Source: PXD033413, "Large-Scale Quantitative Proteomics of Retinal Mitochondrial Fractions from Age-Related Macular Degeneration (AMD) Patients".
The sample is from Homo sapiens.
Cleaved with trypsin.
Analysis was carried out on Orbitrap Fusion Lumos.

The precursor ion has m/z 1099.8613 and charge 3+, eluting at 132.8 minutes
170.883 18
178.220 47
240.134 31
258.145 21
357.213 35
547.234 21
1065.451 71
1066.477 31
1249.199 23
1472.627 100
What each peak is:
| m/z | ion |
|---|---|
| 240.134 | b(3)-H2O |
| 258.145 | b(3) |
| 357.213 | b(4) |
| 1065.451 | y(9) |
| 1472.627 | y(12) |
Ranked matches:
- ASVVIPVTGDSEGATVQLTPYFPTC[+57.0215]GSDC[+57.0215]IR (0.60)
Measured neutral mass: 3296.562 Da